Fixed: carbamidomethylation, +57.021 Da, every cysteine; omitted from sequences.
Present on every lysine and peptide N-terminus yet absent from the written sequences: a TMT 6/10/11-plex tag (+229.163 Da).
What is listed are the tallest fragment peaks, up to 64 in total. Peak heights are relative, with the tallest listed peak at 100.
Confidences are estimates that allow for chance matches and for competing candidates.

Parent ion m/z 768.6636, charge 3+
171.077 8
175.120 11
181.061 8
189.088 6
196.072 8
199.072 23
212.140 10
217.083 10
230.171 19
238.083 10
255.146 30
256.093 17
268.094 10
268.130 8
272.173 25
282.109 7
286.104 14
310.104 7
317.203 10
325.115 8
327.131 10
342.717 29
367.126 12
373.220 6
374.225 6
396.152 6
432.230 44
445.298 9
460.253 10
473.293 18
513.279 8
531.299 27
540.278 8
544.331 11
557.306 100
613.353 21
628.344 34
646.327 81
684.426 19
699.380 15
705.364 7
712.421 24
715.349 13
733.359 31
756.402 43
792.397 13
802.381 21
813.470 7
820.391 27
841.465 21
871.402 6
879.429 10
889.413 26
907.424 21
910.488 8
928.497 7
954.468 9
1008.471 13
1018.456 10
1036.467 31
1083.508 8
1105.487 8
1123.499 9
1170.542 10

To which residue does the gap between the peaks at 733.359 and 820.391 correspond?
Spacing 87.032 -> serine (S), residue mass 87.032.

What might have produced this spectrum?
SDVDSSSESES[+79.9663]EGAAPSTPR [very strong, 98%]

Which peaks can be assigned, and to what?
ST-18 internal 171.077
y1 175.120
ST internal 189.088
SE-18 internal 199.072
SE internal 217.083
cleaved tag 230.171
y2-17 255.146
y2 272.173
b1 317.203
y3 373.220
b2 432.230
y4 460.253
b3 531.299
y5-17 540.278
y5 557.306
y6 628.344
b4 646.327
y7 699.380
a5 705.364
b5-18 715.349
b5 733.359
y8 756.402
a6 792.397
b6-18 802.381
b6 820.391
a7 879.429
b7-18 889.413
b7 907.424
y10-98 954.468
a8 1008.471
b8-18 1018.456
b8 1036.467
y11-98 1083.508
b9-18 1105.487
b9 1123.499
y12-98 1170.542